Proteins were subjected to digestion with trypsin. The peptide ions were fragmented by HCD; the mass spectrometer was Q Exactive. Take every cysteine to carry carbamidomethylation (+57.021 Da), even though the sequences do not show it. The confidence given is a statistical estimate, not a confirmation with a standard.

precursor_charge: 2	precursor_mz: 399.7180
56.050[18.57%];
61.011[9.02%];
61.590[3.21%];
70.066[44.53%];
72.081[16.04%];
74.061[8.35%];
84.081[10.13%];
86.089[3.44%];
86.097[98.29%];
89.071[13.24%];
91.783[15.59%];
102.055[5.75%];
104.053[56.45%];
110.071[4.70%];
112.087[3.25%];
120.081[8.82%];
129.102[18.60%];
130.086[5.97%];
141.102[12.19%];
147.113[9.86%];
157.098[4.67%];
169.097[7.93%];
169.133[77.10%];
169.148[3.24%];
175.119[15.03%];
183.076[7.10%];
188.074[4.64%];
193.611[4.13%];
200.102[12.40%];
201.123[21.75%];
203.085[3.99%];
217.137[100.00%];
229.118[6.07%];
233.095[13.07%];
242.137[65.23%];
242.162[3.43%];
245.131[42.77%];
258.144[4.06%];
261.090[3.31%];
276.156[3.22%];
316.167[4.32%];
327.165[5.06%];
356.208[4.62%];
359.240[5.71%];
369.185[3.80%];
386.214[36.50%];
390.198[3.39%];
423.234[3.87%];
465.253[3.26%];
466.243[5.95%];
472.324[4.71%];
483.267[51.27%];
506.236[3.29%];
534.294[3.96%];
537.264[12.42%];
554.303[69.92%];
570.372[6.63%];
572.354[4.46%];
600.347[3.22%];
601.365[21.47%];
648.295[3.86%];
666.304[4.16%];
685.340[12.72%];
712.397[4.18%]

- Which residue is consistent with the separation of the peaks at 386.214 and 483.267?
  Taking the difference yields 97.053, in agreement with proline (P), residue mass 97.053.

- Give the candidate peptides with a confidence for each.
  IMAPPGGR
Estimated probability: 99%

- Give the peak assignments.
  y1 (175.119); y4 (386.214); y4 2+ (193.611); y5 (483.267); y5 2+ (242.137); y6 (554.303); y7 (685.340); b2 (245.131); b3 (316.167); y4-NH3 (369.185); y5-NH3 (466.243); a2 (217.137); internal AP-CO (141.102); internal AP (169.097); internal MA (203.085); immonium P (70.066); immonium L/I (86.097); immonium M (104.053); immonium R-NH3 (112.087)

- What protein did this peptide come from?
  Dihydropyrimidinase-related protein 4 (Dpysl4, O35098), residues 558 to 565.

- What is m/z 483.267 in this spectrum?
  The m/z 483.267 peak is y5, meaning the last 5 residues (PPGGR), charge 1+.

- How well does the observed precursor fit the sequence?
  m/z calculated: 399.7182. Resulting error: -0.4 ppm.

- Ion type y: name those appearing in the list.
  y1, y4, y5, y6 and y7.